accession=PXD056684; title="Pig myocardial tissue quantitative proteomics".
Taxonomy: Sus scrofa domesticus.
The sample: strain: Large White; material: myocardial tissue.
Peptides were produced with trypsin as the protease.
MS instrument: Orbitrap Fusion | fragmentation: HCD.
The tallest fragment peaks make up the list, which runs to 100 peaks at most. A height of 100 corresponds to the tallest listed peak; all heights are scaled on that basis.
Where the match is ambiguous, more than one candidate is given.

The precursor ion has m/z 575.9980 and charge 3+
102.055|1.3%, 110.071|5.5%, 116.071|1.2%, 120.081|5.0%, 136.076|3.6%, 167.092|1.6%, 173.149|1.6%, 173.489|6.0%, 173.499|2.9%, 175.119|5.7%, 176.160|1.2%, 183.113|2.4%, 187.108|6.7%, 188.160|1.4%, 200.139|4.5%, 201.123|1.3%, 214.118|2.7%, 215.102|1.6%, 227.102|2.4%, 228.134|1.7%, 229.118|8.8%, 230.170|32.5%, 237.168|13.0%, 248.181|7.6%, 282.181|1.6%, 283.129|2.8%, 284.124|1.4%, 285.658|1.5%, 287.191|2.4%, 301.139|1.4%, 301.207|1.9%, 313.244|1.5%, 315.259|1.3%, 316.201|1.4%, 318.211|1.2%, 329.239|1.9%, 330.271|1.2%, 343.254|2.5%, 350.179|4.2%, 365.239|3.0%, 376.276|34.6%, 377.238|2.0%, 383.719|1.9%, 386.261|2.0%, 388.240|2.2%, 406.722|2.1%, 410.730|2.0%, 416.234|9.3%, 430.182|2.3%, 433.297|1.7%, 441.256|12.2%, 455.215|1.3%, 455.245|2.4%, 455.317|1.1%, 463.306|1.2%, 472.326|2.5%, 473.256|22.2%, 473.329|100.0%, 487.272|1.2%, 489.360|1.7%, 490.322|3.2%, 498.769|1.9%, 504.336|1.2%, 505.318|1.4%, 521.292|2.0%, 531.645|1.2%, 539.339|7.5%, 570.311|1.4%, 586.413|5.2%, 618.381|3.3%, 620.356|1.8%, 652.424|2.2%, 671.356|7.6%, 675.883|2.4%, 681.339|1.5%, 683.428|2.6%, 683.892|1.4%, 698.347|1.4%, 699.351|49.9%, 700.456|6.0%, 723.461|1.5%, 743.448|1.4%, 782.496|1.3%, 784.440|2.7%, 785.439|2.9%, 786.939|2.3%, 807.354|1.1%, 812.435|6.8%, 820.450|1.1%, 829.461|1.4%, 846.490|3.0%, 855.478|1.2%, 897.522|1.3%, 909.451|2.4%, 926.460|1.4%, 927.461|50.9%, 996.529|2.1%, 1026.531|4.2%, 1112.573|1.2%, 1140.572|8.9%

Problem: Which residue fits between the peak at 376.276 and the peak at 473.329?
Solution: Difference 97.053, in line with proline (P) (residue mass 97.053).

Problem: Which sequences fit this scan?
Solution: (tmt)-GEGPELDVNLPK(tmt)
How sure: 99%

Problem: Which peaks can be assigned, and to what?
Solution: 102.055 E immonium, 187.108 int(DV-CO), 200.139 int(NL-CO), 201.123 int(LD-CO), 214.118 int(VN), 215.102 int(DV), 227.102 int(PE), 228.134 int(NL), 229.118 int(LD), 230.170 intact tag, 237.168 y2^2+, 284.124 int(EGP), 287.191 b1, 376.276 y1, 388.240 a2, 416.234 b2, 455.215 int(PELD), 455.245 b3-H2O, 455.317 y2-H2O, 473.256 b3, 473.329 y2, 505.318 y7-H2O^2+, 570.311 b4, 586.413 y3, 671.356 a5, 681.339 b5-H2O, 683.428 y4-NH3, 699.351 b5, 700.456 y4, 782.496 y5-NH3, 784.440 a6, 812.435 b6, 897.522 y6-NH3, 909.451 b7-H2O, 927.461 b7, 1026.531 b8, 1112.573 a9, 1140.572 b9

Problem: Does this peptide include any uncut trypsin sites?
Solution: It has none.

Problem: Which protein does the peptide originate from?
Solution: AHNAK nucleoprotein (AHNAK, A0ABB5UP96), residues 1012 to 1023; number of other genes with the same peptide: 7.